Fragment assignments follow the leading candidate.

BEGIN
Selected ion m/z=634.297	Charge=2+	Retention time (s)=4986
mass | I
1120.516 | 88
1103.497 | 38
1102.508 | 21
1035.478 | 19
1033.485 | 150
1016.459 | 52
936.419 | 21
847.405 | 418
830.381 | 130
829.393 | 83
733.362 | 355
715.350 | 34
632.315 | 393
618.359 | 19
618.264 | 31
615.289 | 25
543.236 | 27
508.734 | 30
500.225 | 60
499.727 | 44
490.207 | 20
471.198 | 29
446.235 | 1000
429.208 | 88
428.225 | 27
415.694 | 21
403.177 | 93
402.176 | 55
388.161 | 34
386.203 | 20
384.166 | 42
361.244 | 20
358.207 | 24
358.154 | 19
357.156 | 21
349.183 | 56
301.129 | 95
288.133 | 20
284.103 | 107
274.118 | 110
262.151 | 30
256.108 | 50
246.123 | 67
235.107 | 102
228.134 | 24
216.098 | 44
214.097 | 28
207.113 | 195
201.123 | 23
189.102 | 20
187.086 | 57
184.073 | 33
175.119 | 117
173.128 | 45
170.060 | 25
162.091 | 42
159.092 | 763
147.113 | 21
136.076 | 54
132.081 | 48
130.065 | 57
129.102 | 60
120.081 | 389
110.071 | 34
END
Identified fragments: 175.119 y1+ +R, 262.151 y2+ +S, 349.183 y3+ +S, 446.235 y4+ +P, 632.315 y5+ +W, 733.362 y6+ +T, 847.405 y7+ +N, 1033.485 y8+ +W, 1120.516 y9+ +S, 235.107 b2+ +FS, 428.225 y4-H2O+, 429.208 y4-NH3+, 615.289 y5-NH3+, 715.350 y6-H2O+, 829.393 y7-H2O+, 830.381 y7-NH3+, 415.694 y7-NH3++, 1016.459 y8-NH3+, 508.734 y8-NH3++, 1102.508 y9-H2O+, 1103.497 y9-NH3+, 403.177 b3-H2O+, 618.264 b5-H2O+, 207.113 a2+, 216.098 int. NT, 246.123 int. SW-CO, 256.108 int. SW-H2O, 274.118 int. SW, 288.133 int. TW, 301.129 int. WN, 384.166 int. WNT-H2O, 388.161 int. SWN, 402.176 int. WNT, 120.081 F immonium, 159.092 W immonium
Call: FSWNTWPSSR (prob. 0.99)
Mods: none
Calculated mass: 1266.5782 Da
From protein: Protein transport protein SEC23 (A0A0F7SNX4)
Position in protein: 14-23
Precursor neutral mass: 1266.579 Da
Stretches of unproven order: none

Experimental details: This one is from Phaffia rhodozyma. Recorded for this sample: strain: CBS 6938; genotype: wild type; material: cells; time: 12 h culture; extract: K-ε-GG ubiquitin remnant peptide enrichment. Proteins were proteolysed with trypsin. Instrument and fragmentation method: Q Exactive HF-X, HCD.